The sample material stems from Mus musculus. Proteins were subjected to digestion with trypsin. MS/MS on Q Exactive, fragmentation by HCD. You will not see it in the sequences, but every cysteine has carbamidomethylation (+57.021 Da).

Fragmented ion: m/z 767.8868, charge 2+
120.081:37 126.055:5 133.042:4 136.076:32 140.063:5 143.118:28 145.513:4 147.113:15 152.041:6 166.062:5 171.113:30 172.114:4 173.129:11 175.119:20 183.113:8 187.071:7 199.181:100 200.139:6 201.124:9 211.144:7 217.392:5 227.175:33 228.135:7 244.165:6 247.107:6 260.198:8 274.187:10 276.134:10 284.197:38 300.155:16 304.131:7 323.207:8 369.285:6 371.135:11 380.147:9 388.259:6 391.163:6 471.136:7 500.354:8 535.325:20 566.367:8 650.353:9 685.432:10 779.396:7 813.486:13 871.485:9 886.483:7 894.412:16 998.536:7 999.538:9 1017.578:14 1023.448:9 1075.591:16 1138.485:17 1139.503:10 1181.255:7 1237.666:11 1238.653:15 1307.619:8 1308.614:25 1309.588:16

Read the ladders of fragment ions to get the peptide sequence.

A precursor at m/z 767.8868 with charge 2+ means a neutral mass of 1533.759 Da.

From the C-terminus, the y series, with water plus one proton (19.018) as its origin:
y1 147.113: +128.095 = K
y2 260.198: +113.085 = L/I
y3 388.259: +128.061 = Q
y4 535.325: +147.066 = F
y5 650.353: +115.028 = D
y6 779.396: +129.043 = E
y7 894.412: +115.016 = maybe D
y9 1138.485: +244.073 = a mass that would fit D + E, or M(+15.99) + P
Delta mass, final y ion to intact peptide (MH+): 396.28 = a gap that this step does not resolve

The b series is read from the N-terminus and starts from a proton (1.007):
b2 227.175: +226.168 = maybe L/I + L/I
b3 284.197: +57.022 = G

Across the two ladders, b 284.197 to the complement of y 1138.485: 113.09 = L/I

Result: [226.168 Da]GL[244.073 Da][115.016 Da]EDFQLK, incomplete where a mass is shown. Each L may be isoleucine.

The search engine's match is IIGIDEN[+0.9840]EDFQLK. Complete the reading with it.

The gap of 226.168 is II, calculated 226.168.
The gap of 244.073 is DE, calculated 244.070.
The gap of 115.016 is N[+0.9840], calculated 115.027.
Its calculated mass is 1533.756 Da, and the precursor gives 1533.759.

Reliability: 99%
Assignments: Imm-F (120.08); int IG-CO (143.12); y1 (147.11); int IG (171.11); int IG M+1 (172.11); a2 (199.18); b2 (227.18); y2 (260.20); int FQ (276.13); b3 (284.20); y3 (388.26); int DFQ (391.16); y4 (535.33); y5 (650.35); y6 (779.40); y7 (894.41); y9 (1138.49); y11 (1308.61)